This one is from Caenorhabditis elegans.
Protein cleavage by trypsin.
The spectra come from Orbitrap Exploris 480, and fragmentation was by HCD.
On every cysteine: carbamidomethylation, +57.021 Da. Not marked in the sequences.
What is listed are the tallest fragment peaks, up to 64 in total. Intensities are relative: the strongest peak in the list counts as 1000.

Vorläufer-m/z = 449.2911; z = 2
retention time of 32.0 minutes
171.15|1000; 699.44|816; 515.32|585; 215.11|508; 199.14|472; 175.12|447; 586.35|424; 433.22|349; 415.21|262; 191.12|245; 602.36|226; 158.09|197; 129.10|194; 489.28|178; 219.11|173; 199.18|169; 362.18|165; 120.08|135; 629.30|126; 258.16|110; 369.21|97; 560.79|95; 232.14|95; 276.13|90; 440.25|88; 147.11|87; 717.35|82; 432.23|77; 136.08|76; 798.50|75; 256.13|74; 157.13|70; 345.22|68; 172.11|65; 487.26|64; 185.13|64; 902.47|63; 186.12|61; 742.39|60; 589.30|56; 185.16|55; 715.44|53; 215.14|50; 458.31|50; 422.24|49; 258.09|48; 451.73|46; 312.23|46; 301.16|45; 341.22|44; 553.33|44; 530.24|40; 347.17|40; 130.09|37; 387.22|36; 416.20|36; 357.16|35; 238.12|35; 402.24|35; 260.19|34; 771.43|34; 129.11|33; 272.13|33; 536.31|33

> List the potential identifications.
VVIAPSALK, probability 99%

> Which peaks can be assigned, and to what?
129.10	y1-H2O
130.09	y1-NH3
147.11	y1
157.13	internal IA-CO
171.15	a2
185.13	internal IA
199.14	b2
238.12	internal APS-H2O
256.13	internal APS
258.16	y5^2
260.19	y2
312.23	b3
341.22	y7-H2O^2
369.21	internal IAPS
515.32	y5
586.35	y6
699.44	y7
798.50	y8

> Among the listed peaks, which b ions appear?
b2 and b3.

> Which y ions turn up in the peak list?
y1, y2, y5, y6, y7 and y8.